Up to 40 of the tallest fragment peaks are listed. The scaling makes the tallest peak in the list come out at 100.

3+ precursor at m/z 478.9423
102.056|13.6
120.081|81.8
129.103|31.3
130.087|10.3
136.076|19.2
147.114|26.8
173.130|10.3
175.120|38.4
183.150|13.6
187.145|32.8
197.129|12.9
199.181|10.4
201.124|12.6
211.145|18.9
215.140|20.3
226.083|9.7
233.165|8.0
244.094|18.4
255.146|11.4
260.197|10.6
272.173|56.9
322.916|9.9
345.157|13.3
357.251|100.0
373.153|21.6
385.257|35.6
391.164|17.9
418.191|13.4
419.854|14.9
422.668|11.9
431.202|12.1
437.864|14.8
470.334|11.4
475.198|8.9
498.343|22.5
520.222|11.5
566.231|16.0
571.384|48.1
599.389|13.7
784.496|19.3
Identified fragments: y1 +K (147.114); y2 +L (260.197); y3 +P (357.251); y4 +L (470.334); y5 +T (571.384); y8 +GGV (784.496); b2 +EN (244.094); b3 +F (391.164); y1-H2O (129.103); y1-NH3 (130.087); b2-H2O (226.083); b3-H2O (373.153); b4-H2O (520.222); a1 (102.056); internal VT-CO (173.130); internal LP-CO (183.150); internal TL-CO (187.145); internal TL-H2O (197.129); internal VT (201.124); internal LP (211.145); internal TL (215.140); F immonium (120.081)
First choice: ENFFLGGVTLPLK [confident]
Mods: none
Chemical formula: C69H107N15O18
Precursor error: +9.2 ppm
Cleavages seen: 8 of 12
Organism: Homo sapiens

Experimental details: Sample from Homo sapiens. Cleavage enzyme: trypsin. Fragmentation type: HCD.